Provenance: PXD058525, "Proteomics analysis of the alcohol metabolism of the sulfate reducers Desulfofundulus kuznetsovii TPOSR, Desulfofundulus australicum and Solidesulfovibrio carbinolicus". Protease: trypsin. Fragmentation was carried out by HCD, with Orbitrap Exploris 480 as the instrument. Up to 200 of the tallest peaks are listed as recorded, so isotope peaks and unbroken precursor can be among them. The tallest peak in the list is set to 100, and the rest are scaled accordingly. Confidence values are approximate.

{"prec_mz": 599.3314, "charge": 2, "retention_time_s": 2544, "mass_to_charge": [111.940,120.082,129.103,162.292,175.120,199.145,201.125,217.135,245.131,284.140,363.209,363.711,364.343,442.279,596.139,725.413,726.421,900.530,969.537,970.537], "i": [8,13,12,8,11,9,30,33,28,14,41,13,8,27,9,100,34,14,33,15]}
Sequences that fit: {"DIPFPWPVAR": 0.90}
Mods: none; Molecular formula: C59H84N14O13; Calculated mass: 1196.6342 Da; Explained intensity: 86%; Cleavages seen: 4 of 9; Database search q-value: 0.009; Protein match: Histidine kinase (C3Y92_11195, A0A4P6HKJ5); Location: 356-365; Neutral mass: 1196.648 Da; Order taken from the database: D1-I2, P3-F4, P5-W6, P7-A9
Fragment ions: 725.413 y6+; 363.209 y6++; 726.421 y6+ M+1; 969.537 y8+; 217.135 int. PF-CO; 201.125 a2+; 245.131 int. PF; 442.279 y4+; 970.537 y8+ M+1; 284.140 int. PW; 120.082 Imm-F; 363.711 y6++ M+1; 175.120 y1+